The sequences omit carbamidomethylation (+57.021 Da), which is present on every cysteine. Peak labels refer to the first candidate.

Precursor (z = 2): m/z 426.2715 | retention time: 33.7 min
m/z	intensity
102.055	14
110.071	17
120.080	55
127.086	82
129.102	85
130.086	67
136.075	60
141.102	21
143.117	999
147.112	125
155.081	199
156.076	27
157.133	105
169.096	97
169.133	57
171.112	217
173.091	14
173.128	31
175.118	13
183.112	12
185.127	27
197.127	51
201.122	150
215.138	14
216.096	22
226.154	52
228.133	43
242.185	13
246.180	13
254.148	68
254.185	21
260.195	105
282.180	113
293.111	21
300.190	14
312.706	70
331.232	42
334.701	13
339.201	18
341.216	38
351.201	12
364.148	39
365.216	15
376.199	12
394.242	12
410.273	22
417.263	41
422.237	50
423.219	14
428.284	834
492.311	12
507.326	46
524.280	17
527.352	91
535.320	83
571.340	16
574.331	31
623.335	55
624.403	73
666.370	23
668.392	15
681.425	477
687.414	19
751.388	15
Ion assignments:
147.112 y1
260.195 y2
331.232 y3
428.284 y4
527.352 y5
624.403 y6
312.706 y6++
681.425 y7
341.216 y7++
171.112 b2
228.133 b3
129.102 y1-H2O
130.086 y1-NH3
242.185 y2-H2O
410.273 y4-H2O
574.331 b7-H2O
687.414 b8-H2O
143.117 a2
417.263 precursor-H2O++
127.086 int(GP-CO)
141.102 int(PA-CO)
155.081 int(GP)
157.133 int(AI-CO)
169.096 int(PA)
169.133 int(PV-CO)
185.127 int(AI)
197.127 int(PV)
254.148 int(GPV)
282.180 int(PAI)
351.201 int(GPVP)
365.216 int(PVPA)
Best candidate: GIGPVPAIK
ID confidence: confident
Backbone bonds with an ion: 7 of 8; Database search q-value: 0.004; Precursor neutral mass: 850.528 Da; Termini: one end was not made by the enzyme

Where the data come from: Biological source: Actinia fragacea. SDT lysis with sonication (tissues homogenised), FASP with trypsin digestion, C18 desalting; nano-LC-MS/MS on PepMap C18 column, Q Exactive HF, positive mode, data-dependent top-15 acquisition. Recorded for this sample: extract: SDT buffer protein extract, trypsin digest. Proteins were cut into peptides with trypsin. The instrument in this experiment was Q Exactive HF.